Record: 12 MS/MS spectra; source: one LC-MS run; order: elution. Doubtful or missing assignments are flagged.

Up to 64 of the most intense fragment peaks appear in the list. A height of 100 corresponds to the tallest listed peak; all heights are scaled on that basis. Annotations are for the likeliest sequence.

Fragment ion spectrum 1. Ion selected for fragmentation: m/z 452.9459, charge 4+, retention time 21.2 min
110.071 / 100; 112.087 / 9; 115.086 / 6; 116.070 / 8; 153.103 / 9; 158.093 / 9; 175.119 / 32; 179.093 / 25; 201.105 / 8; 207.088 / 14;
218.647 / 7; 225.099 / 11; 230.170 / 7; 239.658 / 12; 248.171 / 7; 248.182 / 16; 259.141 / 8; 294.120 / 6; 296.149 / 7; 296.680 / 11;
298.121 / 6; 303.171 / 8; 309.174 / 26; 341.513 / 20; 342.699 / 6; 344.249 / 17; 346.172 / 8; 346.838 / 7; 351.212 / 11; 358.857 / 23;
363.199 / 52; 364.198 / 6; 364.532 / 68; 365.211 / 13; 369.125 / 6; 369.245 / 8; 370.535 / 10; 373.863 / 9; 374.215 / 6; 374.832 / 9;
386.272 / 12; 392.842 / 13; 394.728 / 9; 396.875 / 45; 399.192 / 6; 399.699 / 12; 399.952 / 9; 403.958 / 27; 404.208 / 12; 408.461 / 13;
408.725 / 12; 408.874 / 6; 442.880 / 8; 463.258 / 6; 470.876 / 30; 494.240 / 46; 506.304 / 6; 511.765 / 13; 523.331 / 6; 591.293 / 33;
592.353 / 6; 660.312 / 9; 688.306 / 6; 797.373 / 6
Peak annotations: 175.119 is y1 +R | 363.199 is y3 +ST | 494.240 is y4 +M | 591.293 is y5 +P | 296.149 is y5^2+ | 386.272 is b1 +[TMT6plex]-R | 523.331 is b2 +H | 158.093 is y1-NH3 | 259.141 is y2-NH3 | 346.172 is y3-NH3 | 660.312 is y6-H3PO4 | 797.373 is y7-H3PO4 | 399.192 is y7-H3PO4^2+ | 506.304 is b2-NH3 | 592.353 is b3-H3PO4 | 296.680 is b3-H3PO4^2+ | 365.211 is b4-H3PO4^2+ | 408.725 is b5-H3PO4^2+ | 110.071 is Imm-H | 112.087 is Imm-R-NH3 | 230.170 is cleaved tag
Top candidate: [TMT6plex]-RHS[Phospho]HSHS[Phospho]PMSTR
Conf.: good, 95%
Close rivals: [TMT6plex]-RHSHS[Phospho]HS[Phospho]PMSTR - speculative, 5%
Same sequence; the site is what is uncertain.
Taxon: Homo sapiens

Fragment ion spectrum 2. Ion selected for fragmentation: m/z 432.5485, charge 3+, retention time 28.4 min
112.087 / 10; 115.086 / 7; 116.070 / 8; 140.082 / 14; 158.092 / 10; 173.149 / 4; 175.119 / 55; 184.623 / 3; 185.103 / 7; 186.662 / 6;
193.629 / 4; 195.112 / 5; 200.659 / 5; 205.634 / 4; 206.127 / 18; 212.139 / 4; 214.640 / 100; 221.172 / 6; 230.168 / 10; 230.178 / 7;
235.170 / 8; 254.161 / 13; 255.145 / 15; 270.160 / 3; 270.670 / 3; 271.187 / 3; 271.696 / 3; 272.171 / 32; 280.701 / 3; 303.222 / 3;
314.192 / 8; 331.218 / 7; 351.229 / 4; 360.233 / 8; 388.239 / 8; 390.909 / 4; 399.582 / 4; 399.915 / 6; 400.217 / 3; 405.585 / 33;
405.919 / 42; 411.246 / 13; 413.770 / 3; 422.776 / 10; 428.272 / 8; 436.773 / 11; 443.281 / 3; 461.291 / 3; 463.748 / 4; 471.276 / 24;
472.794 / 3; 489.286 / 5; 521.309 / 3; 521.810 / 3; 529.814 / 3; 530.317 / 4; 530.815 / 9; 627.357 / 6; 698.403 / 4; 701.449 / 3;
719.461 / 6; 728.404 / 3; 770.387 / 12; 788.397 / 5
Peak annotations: 175.119 is y1 +R | 428.272 is y3 +PR | 214.640 is y3^2+ | 331.218 is b1 +[TMT6plex]-T | 388.239 is b2 +G | 489.286 is b3 +T | 158.092 is y1-NH3 | 314.192 is y2-NH3 | 411.246 is y3-NH3 | 206.127 is y3-NH3^2+ | 471.276 is b3-H2O | 770.387 is b6-H3PO4 | 303.222 is a1 | 461.291 is a3 | 254.161 is int PR | 112.087 is Imm-R-NH3 | 230.168 is cleaved tag
Top candidate: [TMT6plex]-TGTPS[Phospho]DPRR
Conf.: good, 85%
Close rivals: [TMT6plex]-TGT[Phospho]PSDPRR - speculative, 15%
Same sequence; the site is what is uncertain.
Taxon: Homo sapiens

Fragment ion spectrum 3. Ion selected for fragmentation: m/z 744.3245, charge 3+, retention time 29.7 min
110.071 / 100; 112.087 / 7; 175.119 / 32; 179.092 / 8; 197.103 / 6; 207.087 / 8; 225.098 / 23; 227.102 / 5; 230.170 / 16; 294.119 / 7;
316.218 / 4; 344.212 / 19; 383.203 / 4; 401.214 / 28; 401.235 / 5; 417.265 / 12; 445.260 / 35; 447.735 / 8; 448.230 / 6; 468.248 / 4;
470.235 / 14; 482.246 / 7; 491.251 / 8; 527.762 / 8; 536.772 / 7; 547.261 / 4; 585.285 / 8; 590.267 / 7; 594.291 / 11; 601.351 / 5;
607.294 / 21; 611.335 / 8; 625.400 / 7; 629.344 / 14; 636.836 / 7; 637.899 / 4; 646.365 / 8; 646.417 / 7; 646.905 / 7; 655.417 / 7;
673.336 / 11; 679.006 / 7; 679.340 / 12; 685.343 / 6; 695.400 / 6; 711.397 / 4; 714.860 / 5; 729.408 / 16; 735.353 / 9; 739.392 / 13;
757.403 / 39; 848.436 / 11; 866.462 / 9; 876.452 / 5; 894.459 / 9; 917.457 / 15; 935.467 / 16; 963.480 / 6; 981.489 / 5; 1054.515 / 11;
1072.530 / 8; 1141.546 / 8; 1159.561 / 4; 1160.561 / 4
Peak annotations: 175.119 is y1 +R | 401.214 is y3 +PE | 344.212 is b1 +[TMT6plex]-N | 445.260 is b2 +T | 629.344 is b4 +PS | 757.403 is b5 +Q | 894.459 is b6 +H | 447.735 is b6^2+ | 383.203 is y3-H2O | 470.235 is y4-H3PO4 | 607.294 is y5-H3PO4 | 735.353 is y6-H3PO4 | 848.436 is y7-H3PO4 | 935.467 is y8-H3PO4 | 1072.530 is y9-H3PO4 | 536.772 is y9-H3PO4^2+ | 611.335 is b4-H2O | 739.392 is b5-H2O | 876.452 is b6-H2O | 963.480 is b7-H3PO4 | 482.246 is b7-H3PO4^2+ | 594.291 is b9-H3PO4^2+ | 714.860 is b11-H3PO4^2+ | 316.218 is a1 | 417.265 is a2 | 601.351 is a4 | 729.408 is a5 | 866.462 is a6 | 197.103 is int HS-CO | 207.087 is int HS-H2O | 225.098 is int HS | 227.102 is int PE | 110.071 is Imm-H | 112.087 is Imm-R-NH3 | 230.170 is cleaved tag
Top candidate: [TMT6plex]-NTPSQHS[Phospho]HSIQHS[Phospho]PER
Conf.: firm, 98%
Taxon: Homo sapiens

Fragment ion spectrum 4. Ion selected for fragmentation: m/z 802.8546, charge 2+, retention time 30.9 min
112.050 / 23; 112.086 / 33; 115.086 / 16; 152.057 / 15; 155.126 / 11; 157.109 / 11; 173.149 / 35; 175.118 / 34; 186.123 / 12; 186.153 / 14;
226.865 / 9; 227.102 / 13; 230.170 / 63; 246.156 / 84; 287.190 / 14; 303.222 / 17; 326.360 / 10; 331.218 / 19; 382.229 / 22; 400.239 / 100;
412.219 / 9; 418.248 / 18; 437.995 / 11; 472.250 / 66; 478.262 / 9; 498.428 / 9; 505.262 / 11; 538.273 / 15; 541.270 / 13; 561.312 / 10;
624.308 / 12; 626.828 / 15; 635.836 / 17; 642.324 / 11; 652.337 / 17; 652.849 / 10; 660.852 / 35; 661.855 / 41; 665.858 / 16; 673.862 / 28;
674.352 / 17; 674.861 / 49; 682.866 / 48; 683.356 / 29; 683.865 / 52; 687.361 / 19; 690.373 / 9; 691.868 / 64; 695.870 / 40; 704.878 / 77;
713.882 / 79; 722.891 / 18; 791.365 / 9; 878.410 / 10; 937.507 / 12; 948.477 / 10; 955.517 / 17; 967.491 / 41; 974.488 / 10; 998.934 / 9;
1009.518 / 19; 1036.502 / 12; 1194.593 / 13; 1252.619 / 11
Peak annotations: 175.118 is y1 +R | 246.156 is y2 +A | 472.250 is y4 +PE | 331.218 is b1 +[TMT6plex]-T | 157.109 is y1-H2O | 541.270 is y5-H3PO4 | 642.324 is y6-H3PO4 | 1009.518 is y10-H3PO4 | 505.262 is y10-H3PO4^2+ | 400.239 is b2-H3PO4 | 303.222 is a1 | 112.086 is Imm-R-NH3 | 230.170 is cleaved tag
Top candidate: [TMT6plex]-TS[Phospho]PGGRTS[Phospho]PEAR
Conf.: good, 90%
Taxon: Homo sapiens

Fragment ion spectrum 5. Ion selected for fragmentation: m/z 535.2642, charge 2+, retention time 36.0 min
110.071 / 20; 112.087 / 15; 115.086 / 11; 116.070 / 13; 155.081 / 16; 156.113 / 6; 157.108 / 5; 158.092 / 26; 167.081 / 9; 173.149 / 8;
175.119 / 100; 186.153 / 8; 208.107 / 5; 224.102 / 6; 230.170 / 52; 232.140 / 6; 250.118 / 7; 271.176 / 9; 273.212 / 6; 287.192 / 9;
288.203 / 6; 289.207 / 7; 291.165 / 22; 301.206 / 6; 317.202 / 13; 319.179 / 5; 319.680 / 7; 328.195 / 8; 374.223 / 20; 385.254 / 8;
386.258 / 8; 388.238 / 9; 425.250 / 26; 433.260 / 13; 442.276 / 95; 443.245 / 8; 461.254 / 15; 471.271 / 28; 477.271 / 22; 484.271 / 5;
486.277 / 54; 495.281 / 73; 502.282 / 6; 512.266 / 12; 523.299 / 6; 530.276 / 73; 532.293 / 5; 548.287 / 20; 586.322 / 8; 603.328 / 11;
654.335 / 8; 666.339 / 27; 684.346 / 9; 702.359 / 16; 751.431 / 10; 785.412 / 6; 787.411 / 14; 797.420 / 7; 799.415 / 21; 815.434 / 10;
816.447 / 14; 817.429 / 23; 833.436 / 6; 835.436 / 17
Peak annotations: 175.119 is y1 +R | 288.203 is y2 +L | 442.276 is y4 +PG | 317.202 is b1 +[TMT6plex]-S | 374.223 is b2 +G | 461.254 is b3 +S | 157.108 is y1-H2O | 158.092 is y1-NH3 | 271.176 is y2-NH3 | 328.195 is y3-NH3 | 425.250 is y4-NH3 | 443.245 is b3-H2O | 530.276 is b4-H3PO4 | 684.346 is b6-H3PO4 | 289.207 is a1 | 433.260 is a3 | 486.277 is parent-H3PO4^2+ | 155.081 is int PG | 112.087 is Imm-R-NH3 | 230.170 is cleaved tag
Top candidate: [TMT6plex]-SGSS[Phospho]PGLR
Conf.: good, 95%
Taxon: Homo sapiens

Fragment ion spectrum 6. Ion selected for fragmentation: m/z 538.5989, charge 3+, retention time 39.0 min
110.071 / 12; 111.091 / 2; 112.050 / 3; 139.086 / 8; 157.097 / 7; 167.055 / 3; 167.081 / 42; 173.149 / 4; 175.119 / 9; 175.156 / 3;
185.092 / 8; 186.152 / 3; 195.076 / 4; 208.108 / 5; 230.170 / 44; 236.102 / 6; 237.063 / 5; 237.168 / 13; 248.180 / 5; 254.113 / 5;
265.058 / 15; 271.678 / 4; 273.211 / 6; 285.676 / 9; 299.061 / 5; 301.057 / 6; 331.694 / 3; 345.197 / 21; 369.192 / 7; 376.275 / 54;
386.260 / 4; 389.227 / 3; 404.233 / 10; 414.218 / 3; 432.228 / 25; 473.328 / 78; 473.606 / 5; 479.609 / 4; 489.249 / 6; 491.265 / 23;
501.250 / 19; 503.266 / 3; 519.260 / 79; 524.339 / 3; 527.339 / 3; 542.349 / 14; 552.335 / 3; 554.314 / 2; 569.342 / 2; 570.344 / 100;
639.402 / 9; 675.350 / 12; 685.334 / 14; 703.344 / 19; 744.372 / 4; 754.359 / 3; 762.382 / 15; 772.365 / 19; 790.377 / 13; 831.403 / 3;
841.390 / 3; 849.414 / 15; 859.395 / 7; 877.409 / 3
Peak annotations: 376.275 is y1 +K[TMT6plex] | 473.328 is y2 +P | 237.168 is y2^2+ | 369.192 is y4^2+ +PS[Phospho] | 345.197 is b1 +[TMT6plex]-D | 432.228 is b2 +S | 519.260 is b3 +S | 703.344 is b5 +PS | 790.377 is b6 +S | 877.409 is b7 +S | 542.349 is y3-H3PO4 | 271.678 is y3-H3PO4^2+ | 639.402 is y4-H3PO4 | 414.218 is b2-H2O | 501.250 is b3-H2O | 685.334 is b5-H2O | 772.365 is b6-H2O | 859.395 is b7-H2O | 404.233 is a2 | 491.265 is a3 | 675.350 is a5 | 762.382 is a6 | 849.414 is a7 | 157.097 is int SP-CO | 167.081 is int SP-H2O | 185.092 is int SP | 237.063 is int PS[Phospho]-CO | 265.058 is int PS[Phospho] | 230.170 is cleaved tag
Top candidate: [TMT6plex]-DSSPSSSPS[Phospho]PK[TMT6plex]
Conf.: firm, 99%
Taxon: Homo sapiens

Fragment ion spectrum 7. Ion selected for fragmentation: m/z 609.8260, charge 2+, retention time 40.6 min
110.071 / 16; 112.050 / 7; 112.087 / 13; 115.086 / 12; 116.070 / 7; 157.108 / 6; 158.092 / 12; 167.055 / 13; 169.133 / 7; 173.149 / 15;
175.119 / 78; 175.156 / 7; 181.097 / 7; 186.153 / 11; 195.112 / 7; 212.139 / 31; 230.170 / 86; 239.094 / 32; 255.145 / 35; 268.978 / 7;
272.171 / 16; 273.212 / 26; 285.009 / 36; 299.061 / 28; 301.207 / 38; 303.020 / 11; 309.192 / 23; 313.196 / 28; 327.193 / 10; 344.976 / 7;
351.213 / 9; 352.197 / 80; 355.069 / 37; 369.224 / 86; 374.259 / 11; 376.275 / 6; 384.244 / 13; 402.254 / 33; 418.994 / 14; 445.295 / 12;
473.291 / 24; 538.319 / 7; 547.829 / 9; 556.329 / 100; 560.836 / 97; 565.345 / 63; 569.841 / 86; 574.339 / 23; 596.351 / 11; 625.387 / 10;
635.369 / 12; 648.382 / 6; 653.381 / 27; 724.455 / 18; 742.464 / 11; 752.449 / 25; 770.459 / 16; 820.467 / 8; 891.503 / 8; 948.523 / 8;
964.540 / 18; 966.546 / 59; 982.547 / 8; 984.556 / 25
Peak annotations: 175.119 is y1 +R | 272.171 is y2 +P | 369.224 is y3 +P | 565.345 is y5 +PV | 301.207 is b1 +[TMT6plex]-A | 402.254 is b2 +T | 473.291 is b3 +A | 157.108 is y1-H2O | 158.092 is y1-NH3 | 255.145 is y2-NH3 | 351.213 is y3-H2O | 352.197 is y3-NH3 | 648.382 is y6-H3PO4 | 820.467 is y8-H3PO4 | 384.244 is b2-H2O | 556.329 is b4-H3PO4 | 653.381 is b5-H3PO4 | 752.449 is b6-H3PO4 | 273.212 is a1 | 374.259 is a2 | 445.295 is a3 | 560.836 is parent-H3PO4^2+ | 195.112 is int PP | 112.087 is Imm-R-NH3 | 230.170 is cleaved tag
Top candidate: [TMT6plex]-ATAT[Phospho]PVPPR
Conf.: firm, 99%
Taxon: Homo sapiens

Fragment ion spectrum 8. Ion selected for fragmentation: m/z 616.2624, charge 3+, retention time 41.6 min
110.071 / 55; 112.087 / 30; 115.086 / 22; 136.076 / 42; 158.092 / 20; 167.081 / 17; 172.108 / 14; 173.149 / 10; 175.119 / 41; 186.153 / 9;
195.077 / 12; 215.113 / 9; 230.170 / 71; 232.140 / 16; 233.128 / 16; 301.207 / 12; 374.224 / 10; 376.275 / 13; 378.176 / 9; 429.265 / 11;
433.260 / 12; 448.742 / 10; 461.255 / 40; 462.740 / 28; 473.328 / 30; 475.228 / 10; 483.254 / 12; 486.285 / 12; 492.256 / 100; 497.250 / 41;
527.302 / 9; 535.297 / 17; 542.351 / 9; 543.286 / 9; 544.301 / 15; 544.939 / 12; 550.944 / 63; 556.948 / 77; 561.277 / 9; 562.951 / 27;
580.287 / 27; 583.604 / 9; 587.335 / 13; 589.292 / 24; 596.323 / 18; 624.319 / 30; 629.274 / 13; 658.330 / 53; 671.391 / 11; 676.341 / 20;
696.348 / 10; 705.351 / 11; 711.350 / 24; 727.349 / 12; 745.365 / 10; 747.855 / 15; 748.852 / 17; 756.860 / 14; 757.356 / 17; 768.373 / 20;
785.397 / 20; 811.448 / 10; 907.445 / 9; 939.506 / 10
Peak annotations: 175.119 is y1 +R | 232.140 is y2 +G | 492.256 is y4 +PY | 374.224 is b2 +[TMT6plex]-SG | 461.255 is b3 +S | 624.319 is b4 +Y | 711.350 is b5 +S | 768.373 is b6 +G | 462.740 is b7^2+ +R | 158.092 is y1-NH3 | 215.113 is y2-NH3 | 378.176 is y3-NH3 | 475.228 is y4-NH3 | 561.277 is y5-H3PO4 | 658.330 is y6-H3PO4 | 907.445 is b7-NH3 | 497.250 is b8-H3PO4^2+ | 629.274 is b10-H3PO4^2+ | 433.260 is a3 | 596.323 is a4 | 583.604 is parent-H3PO4^3+ | 112.087 is Imm-R-NH3 | 136.076 is Imm-Y | 230.170 is cleaved tag
Top candidate: [TMT6plex]-SGSYSGRS[Phospho]PS[Phospho]PYGR
Conf.: firm, 99%
Taxon: Homo sapiens

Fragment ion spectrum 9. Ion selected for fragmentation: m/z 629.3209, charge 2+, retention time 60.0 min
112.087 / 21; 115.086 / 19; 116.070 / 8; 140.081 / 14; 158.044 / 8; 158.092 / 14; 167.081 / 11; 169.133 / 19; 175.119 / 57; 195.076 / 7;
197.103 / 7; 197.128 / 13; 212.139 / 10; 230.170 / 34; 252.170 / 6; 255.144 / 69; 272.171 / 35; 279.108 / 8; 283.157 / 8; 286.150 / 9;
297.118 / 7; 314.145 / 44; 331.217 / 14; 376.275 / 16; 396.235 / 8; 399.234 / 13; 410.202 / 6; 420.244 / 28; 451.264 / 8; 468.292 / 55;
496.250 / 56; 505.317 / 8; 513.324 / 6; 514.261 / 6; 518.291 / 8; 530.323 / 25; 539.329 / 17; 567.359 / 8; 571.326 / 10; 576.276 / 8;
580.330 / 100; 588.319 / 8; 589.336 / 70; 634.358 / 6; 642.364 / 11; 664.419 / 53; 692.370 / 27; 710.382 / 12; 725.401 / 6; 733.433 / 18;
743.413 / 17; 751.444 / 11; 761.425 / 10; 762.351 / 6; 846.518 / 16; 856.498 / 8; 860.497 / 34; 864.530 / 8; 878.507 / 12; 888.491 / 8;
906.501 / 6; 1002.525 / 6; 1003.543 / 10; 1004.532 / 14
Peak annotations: 175.119 is y1 +R | 518.291 is y4 +TIE | 331.217 is b1 +[TMT6plex]-T | 158.092 is y1-NH3 | 286.150 is y2-H2O | 399.234 is y3-H2O | 513.324 is b3-H3PO4 | 642.364 is b4-H3PO4 | 743.413 is b5-H3PO4 | 856.498 is b6-H3PO4 | 580.330 is parent-H3PO4^2+ | 112.087 is Imm-R-NH3 | 230.170 is cleaved tag
Top candidate: [TMT6plex]-TIS[Phospho]ETIER
Conf.: good, 95%
Taxon: Homo sapiens

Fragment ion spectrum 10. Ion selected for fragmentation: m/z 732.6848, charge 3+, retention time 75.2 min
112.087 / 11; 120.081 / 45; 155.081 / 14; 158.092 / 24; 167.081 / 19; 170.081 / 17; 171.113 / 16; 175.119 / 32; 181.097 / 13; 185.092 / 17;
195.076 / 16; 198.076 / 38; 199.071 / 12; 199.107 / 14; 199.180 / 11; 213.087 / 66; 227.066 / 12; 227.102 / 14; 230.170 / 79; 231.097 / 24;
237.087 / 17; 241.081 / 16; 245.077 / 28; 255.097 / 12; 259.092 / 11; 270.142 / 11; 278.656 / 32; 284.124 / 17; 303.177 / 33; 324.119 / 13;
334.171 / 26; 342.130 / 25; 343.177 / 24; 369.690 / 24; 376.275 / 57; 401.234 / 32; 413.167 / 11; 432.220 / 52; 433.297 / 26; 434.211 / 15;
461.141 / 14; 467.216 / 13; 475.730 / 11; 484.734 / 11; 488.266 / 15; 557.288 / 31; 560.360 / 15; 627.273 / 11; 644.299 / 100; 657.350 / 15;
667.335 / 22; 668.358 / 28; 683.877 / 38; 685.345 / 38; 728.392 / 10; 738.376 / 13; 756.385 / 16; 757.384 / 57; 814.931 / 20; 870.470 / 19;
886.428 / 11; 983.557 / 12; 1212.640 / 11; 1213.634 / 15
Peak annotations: 175.119 is y1 +R | 303.177 is y3 +AG | 432.220 is y4 +E | 644.299 is y6 +PD | 757.384 is y7 +I | 870.470 is y8 +L | 983.557 is y9 +L | 1213.634 is y11 +TE | 401.234 is b3 +[TMT6plex]-GGG | 488.266 is b4 +S | 158.092 is y1-NH3 | 627.273 is y6-NH3 | 557.288 is b5-H3PO4 | 685.345 is b6-H3PO4 | 756.385 is b7-H3PO4 | 324.119 is int PDE-H2O | 342.130 is int PDE | 413.167 is int PDEA | 112.087 is Imm-R-NH3 | 230.170 is cleaved tag
Top candidate: [TMT6plex]-GGGSS[Phospho]QAETELLIPDEAGR
Conf.: good, 95%
Taxon: Homo sapiens

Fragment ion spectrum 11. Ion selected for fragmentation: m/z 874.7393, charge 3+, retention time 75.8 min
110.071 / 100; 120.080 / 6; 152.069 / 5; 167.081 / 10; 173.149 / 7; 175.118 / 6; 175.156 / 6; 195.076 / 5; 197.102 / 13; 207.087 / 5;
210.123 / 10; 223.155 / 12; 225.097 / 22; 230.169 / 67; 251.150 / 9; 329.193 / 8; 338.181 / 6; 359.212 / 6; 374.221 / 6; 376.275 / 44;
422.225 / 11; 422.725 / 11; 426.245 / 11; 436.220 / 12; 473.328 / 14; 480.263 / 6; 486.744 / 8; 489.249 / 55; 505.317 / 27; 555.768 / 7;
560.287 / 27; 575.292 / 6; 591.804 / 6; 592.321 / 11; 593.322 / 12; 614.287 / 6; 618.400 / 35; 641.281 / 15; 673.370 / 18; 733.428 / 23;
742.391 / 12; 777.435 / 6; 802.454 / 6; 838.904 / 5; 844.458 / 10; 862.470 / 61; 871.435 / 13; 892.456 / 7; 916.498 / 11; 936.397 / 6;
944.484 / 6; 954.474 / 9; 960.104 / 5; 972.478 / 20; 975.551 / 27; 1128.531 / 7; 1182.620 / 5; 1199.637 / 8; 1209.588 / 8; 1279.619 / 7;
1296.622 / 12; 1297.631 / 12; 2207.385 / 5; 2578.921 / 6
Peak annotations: 376.275 is y1 +K[TMT6plex] | 505.317 is y2 +E | 618.400 is y3 +L | 733.428 is y4 +D | 862.470 is y5 +E | 975.551 is y6 +I | 1199.637 is y8 +SH | 374.221 is b2 +[TMT6plex]-GS | 489.249 is b3 +D | 560.287 is b4 +A | 673.370 is b5 +L | 844.458 is y5-H2O | 1182.620 is y8-NH3 | 742.391 is b6-H3PO4 | 871.435 is b7-H3PO4 | 972.478 is b8-H3PO4 | 197.102 is int SH-CO | 207.087 is int SH-H2O | 223.155 is int HI-CO | 225.097 is int SH | 251.150 is int HI | 338.181 is int SHI | 110.071 is Imm-H | 230.169 is cleaved tag
Top candidate: [TMT6plex]-GSDALS[Phospho]ETSS[Phospho]VSHIEDLEK[TMT6plex]
Conf.: tentative, 45%
Close rivals: [TMT6plex]-GSDALS[Phospho]ETS[Phospho]SVSHIEDLEK[TMT6plex] - tentative, 40%; [TMT6plex]-GSDALS[Phospho]ETSSVS[Phospho]HIEDLEK[TMT6plex] - speculative, 10%
Same sequence; the site is what is uncertain.
Taxon: Homo sapiens

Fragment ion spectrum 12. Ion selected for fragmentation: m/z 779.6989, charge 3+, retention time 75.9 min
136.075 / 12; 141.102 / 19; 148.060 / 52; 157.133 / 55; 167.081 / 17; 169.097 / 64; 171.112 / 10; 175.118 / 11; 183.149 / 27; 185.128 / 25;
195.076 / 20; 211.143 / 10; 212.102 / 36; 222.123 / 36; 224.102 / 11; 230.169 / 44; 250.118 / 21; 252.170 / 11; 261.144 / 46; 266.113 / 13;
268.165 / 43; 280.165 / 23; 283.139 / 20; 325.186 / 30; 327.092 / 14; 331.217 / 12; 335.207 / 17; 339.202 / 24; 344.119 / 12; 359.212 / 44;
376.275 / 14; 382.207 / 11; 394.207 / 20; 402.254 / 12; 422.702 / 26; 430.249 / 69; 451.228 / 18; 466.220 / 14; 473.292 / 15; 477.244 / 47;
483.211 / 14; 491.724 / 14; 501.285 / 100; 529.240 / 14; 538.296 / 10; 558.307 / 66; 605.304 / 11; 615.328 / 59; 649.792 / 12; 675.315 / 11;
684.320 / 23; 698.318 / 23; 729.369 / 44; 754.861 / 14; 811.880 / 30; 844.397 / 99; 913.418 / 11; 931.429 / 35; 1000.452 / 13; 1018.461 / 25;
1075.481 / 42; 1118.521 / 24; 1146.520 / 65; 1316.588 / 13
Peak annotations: 148.060 is y1 +E | 261.144 is y2 +L | 359.212 is b1 +[TMT6plex]-E | 430.249 is b2 +A | 501.285 is b3 +A | 558.307 is b4 +G | 615.328 is b5 +G | 729.369 is b6 +N | 844.397 is b7 +D | 931.429 is b8 +S | 1018.461 is b9 +S | 1075.481 is b10 +G | 1146.520 is b11 +A | 913.418 is b8-H2O | 1000.452 is b9-H2O | 1316.588 is b13-H3PO4 | 331.217 is a1 | 402.254 is a2 | 473.292 is a3 | 1118.521 is a11 | 141.102 is int PA-CO | 157.133 is int AL-CO | 169.097 is int PA | 171.112 is int AV | 183.149 is int PI-CO | 185.128 is int AL | 211.143 is int PI | 212.102 is int NP | 268.165 is int PAV | 283.139 is int NPA | 325.186 is int PIN | 339.202 is int PAVA | 344.119 is int GGND | 382.207 is int NPAV | 230.169 is cleaved tag
Top candidate: [TMT6plex]-EAAGGNDSSGATS[Phospho]PINPAVALE
Conf.: good, 90%
Close rivals: [TMT6plex]-EAAGGNDSSGAT[Phospho]SPINPAVALE - speculative, 5%
Same sequence; the site is what is uncertain.
Taxon: Homo sapiens

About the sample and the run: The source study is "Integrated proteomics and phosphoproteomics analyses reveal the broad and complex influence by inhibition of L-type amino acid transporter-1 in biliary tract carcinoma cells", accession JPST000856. The sample was prepared from Homo sapiens. Experimental condition: strain: HuCCT1; material: biliary tract cancer cells; extract: IMAC phosphopeptide enrichment. Peptides were produced with trypsin as the protease. The spectra were recorded on Q Exactive.